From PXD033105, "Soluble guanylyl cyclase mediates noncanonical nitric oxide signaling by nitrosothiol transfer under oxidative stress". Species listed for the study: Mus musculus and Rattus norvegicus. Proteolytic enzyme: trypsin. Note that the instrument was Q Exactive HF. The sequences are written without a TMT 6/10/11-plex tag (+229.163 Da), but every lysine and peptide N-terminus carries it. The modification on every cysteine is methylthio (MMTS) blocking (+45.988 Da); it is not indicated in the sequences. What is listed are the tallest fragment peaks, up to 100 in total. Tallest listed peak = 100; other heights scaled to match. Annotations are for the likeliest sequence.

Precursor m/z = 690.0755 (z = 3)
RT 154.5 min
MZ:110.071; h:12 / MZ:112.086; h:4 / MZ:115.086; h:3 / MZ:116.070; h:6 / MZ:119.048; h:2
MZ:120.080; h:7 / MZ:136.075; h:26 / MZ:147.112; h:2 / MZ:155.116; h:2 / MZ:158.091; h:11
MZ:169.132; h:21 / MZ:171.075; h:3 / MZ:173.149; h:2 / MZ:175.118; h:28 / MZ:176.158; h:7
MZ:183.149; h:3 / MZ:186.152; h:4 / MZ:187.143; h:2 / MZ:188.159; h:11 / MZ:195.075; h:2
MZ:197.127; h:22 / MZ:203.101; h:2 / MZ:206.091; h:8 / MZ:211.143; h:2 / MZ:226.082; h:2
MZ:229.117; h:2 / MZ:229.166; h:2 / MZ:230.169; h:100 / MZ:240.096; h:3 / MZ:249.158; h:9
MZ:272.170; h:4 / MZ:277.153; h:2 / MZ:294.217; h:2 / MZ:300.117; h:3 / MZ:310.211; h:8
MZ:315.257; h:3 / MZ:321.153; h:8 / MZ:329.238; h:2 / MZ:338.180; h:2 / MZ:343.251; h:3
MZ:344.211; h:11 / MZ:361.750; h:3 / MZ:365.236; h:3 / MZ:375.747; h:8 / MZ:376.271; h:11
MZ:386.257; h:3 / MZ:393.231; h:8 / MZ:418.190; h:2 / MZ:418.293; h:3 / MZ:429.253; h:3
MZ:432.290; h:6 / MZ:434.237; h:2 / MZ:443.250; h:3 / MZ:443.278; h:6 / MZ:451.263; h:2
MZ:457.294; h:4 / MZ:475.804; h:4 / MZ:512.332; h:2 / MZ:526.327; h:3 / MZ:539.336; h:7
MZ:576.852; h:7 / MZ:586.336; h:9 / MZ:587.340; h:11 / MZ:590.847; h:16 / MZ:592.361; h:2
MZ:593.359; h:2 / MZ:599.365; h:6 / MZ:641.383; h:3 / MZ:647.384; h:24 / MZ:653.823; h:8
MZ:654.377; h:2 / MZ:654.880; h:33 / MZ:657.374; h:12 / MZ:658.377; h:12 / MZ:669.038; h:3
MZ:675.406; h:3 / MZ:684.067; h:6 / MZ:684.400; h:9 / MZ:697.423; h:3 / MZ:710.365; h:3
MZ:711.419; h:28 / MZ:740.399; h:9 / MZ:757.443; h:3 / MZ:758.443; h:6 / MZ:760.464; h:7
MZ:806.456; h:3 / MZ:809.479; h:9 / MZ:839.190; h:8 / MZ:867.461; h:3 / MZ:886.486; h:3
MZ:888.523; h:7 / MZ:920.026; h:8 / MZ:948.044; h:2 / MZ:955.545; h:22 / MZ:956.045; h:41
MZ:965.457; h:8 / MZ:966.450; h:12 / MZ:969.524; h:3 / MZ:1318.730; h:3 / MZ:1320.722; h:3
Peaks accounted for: imm(R-17) at 112.09; imm(Y) at 136.08; y1-17 at 158.09; y1 at 175.12; tag ion at 230.17; int. IPV at 310.21; y2-17 at 321.15; y2 at 338.18; a1 at 365.24; b2^2 at 375.75; b1 at 393.23; b3^2 at 432.29; y3-17 at 434.24; y3 at 451.26; b4^2 at 475.80; b5^2 at 526.33; b6^2 at 590.85; y5 at 647.38; b7^2 at 654.88; precursor-18^3 at 684.07; precursor-17^3 at 684.40; b8^2 at 711.42; y6 at 760.46; b10^2 at 809.48; y7 at 888.52; y11 at 1318.73
Leading candidate: YKLSTEQIPVLYR - very strong
Error: -4.2 ppm | Share of listed intensity explained: 45% | Backbone bonds with an ion: 11 of 12 | Neutral mass: 2067.205 Da | Order not shown by the fragments: P9-V10